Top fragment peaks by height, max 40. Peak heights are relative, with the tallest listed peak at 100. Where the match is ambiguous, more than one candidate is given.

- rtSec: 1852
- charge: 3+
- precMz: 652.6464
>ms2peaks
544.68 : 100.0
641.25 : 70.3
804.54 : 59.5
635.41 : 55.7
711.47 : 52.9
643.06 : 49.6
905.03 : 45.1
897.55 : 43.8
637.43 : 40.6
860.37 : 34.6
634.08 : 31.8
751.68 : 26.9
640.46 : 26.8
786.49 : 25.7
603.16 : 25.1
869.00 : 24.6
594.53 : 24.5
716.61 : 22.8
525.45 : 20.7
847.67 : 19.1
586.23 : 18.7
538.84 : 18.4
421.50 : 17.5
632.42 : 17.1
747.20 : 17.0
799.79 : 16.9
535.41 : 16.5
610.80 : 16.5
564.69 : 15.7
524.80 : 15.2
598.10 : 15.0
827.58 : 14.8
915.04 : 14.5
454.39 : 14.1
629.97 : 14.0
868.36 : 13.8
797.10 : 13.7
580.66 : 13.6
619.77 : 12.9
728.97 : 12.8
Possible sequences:
- YGQDAVNVGDEGGFAPPIK with a sodium ion in place of a proton (+21.982 Da); the site is not settled (prob. 90%)
Annotation: [(454.39, "y4"), (525.45, "y5"), (786.49, "y8"), (747.20, "y15^2"), (804.54, "y16^2"), (868.36, "y17^2"), (535.41, "b5"), (643.06, "b13^2"), (716.61, "b14^2"), (634.08, "b13-18^2 or b6"), (711.47, "y14^2 or y7-18")]

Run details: The sample was taken from Trypanosoma brucei. Sample conditions: material: cell lysate; treatment: affinity pull-down with TbUMSBP2 bait; extract: high-salt eluate, SDS-PAGE gel band, tryptic digest. The proteins were cleaved with trypsin. The measurements used LTQ Orbitrap as the mass spectrometer and CID for fragmentation. Fragment tolerance: 0.5 m/z.